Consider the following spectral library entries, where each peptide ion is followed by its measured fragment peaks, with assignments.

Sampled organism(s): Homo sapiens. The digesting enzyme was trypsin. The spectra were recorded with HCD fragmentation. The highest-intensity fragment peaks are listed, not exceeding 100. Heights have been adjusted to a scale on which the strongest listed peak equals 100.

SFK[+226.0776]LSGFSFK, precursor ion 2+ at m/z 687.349
110.071 1
120.080 22 Imm-F
129.102 12 y1-H2O
130.086 8 y1-NH3
147.113 19 y1
162.091 2
207.112 52 a2
227.084 8
235.107 6 b2
276.170 3 y2-H2O
292.128 2 int SGF
294.181 15 y2
310.158 100
327.184 5
361.150 3
381.213 18 y3
383.174 3
440.268 7 int K[+226.0776]L-CO
451.236 2
468.263 5 int K[+226.0776]L
474.234 1
480.224 1
530.242 6
570.299 28 y8(2+)
571.268 20 b3-H2O
585.302 18 y5
589.279 55 b3
643.832 10 y9(2+)
654.323 3 y6-H2O
672.334 59 y6
702.363 5 b4
759.385 3
767.406 4 y7-H2O
785.417 64 y7
789.394 2 b5
828.407 2 b6-H2O
846.417 2 b6
975.474 2 b7-H2O
993.484 2 b7
1062.506 1 b8-H2O
1121.577 2 y8-H2O
1139.590 34 y8
Confidence: 0.90

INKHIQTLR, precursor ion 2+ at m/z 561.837
110.071 53 Imm-H
129.101 92
130.085 13
147.112 19
157.133 10
175.118 38 y1
209.090 6
226.117 19
228.133 9 b2
231.122 22
243.144 15 int NK
280.138 11
310.156 7
338.180 6
362.191 4
384.227 41 y6(2+)
386.212 5
389.248 9 y3
448.274 20 y7(2+)
475.275 17 b4-H2O
479.265 5
490.768 21
493.286 5 b4
496.783 10 y8-NH3(2+)
505.295 27 y8(2+)
510.780 11
517.306 33 y4
553.325 13 precursor-NH3(2+)
606.368 5 b5
630.390 69 y5
645.308 2
683.861 2
699.391 3
732.427 4
747.357 4
750.423 5 y6-NH3
767.447 100 y6
772.435 10
843.471 19
859.420 3
872.387 3
877.392 3
895.541 26 y7
905.390 5
948.430 2
958.486 1
976.421 1
980.526 3
992.560 1 y8-NH3
1009.584 8 y8
1020.555 6
1084.568 3
Confidence: 0.99

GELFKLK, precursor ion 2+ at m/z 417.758
120.081 70 Imm-F
129.102 100 y1-H2O
141.066 43
147.113 29 y1
159.076 73 a2
187.071 50 b2
215.139 9
233.164 13 int LF-CO
260.197 23 y2
261.160 8 int LF
276.170 16 int FK
288.203 9
300.156 9 b3
324.120 5
324.726 13 y5(2+)
380.242 22 y6-H2O(2+)
388.292 20 y3
389.254 16 int LFK
401.287 16
484.329 6
502.338 23 int LFKL
535.360 45 y4
582.289 5
587.367 15
602.346 5
627.331 4
628.332 8
648.445 45 y5
688.403 5 b6
737.449 2
769.442 3
Confidence: 0.99

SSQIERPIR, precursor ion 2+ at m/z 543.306
115.086 12
129.066 17
129.102 19
147.076 24 a2
175.071 20 b2
175.119 100 y1
214.155 5
215.139 4
216.098 13 int SQ
269.124 4
271.182 48 y4(2+)
285.119 13 b3-H2O
301.129 4
303.129 21 b3
335.703 4 y5(2+)
368.229 9 y3-NH3
385.255 42 y3
392.245 6 y6(2+)
416.213 7 b4
438.755 17
447.761 8 y7-NH3(2+)
455.261 11
456.272 18 y7(2+)
499.790 12 y8(2+)
524.330 22 y4-NH3
528.301 20
534.301 48 precursor-H2O(2+)
610.367 8
635.840 7
653.372 68 y5-NH3
670.402 7 y5
679.356 15
701.356 20 b6
723.451 7
743.877 10
766.455 67 y6-NH3
783.482 6 y6
877.488 19
883.498 46 a8
894.516 21 y7-NH3
911.492 35 b8
928.518 2
929.504 15
981.546 4 y8-NH3
Confidence: 0.99

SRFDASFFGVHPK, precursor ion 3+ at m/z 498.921
110.071 16 Imm-H
120.081 100 Imm-F
129.102 7 y1-H2O
169.097 8
191.118 12 y3(2+)
219.113 8
235.107 4 int SF
244.165 11 y2
276.145 4
282.181 4
294.156 11 int GVH
342.695 4 y6(2+)
345.204 1
363.214 2 a3
381.224 5 y3
383.186 1
391.206 1 b3
413.229 4
441.224 8 int FGVH
480.292 2 y4
506.235 12 b4
537.314 22 y5
577.273 9 b5
588.337 2
588.830 7
636.309 5 a6
646.294 13 b6-H2O
664.304 23 b6
684.382 17 y6
765.368 1
781.388 3
783.377 11 a7
793.360 2 b7-H2O
811.372 14 b7
831.451 3 y7
893.471 1
894.476 3
1007.559 1
1008.561 2
1015.466 1 b9
1078.595 1
1079.597 2
1086.535 1 y10-H2O
1114.529 1 b10
Confidence: 0.99